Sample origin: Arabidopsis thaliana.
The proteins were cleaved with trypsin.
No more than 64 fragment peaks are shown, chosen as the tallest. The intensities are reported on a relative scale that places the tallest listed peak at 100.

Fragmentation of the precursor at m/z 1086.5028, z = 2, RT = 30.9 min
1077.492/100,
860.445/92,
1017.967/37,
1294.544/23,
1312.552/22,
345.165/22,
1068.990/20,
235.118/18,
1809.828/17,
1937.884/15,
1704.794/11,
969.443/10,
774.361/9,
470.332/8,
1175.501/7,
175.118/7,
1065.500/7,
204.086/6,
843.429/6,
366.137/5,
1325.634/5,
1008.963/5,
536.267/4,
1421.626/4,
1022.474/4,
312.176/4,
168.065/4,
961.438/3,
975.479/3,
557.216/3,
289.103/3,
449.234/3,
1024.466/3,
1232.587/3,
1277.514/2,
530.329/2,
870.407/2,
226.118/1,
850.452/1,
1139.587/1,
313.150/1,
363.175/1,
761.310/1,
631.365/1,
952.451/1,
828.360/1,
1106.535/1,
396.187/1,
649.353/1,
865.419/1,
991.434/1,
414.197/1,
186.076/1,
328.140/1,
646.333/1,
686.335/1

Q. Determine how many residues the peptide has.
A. Residue count: 19.

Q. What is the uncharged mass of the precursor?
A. From (m/z − 1.00728) × 2 we get 2170.991 Da.

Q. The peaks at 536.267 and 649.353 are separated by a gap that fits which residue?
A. The difference is 113.086, which corresponds to leucine or isoleucine (L/I), residue mass 113.084.

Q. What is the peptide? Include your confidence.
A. HPQSTLSNSNMDPNLSHHR
Reliability: very high

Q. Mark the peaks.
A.
- y1, 175.118
- internal-PQ, 226.118
- b2, 235.118
- y2, 312.176
- internal-PQS, 313.150
- b3-H2O, 345.165
- b3, 363.175
- internal-PQST, 414.197
- y3, 449.234
- y4, 536.267
- b6-H2O, 646.333
- y5, 649.353
- internal-PNLSHH, 686.335
- y7-NH3, 843.429
- y7, 860.445
- b8, 865.419
- b9, 952.451
- y17^2, 969.443
- y8, 975.479
- y18-H2O^2, 1008.963
- y18^2, 1017.967
- precursor-H2O^2, 1077.492
- b12-H2O, 1294.544
- b12, 1312.552
- y12, 1421.626
- y15-H2O, 1704.794
- y16, 1809.828
- y17, 1937.884

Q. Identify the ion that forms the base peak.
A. m/z 1077.492 represents precursor-H2O^2, namely the whole peptide after loss of water.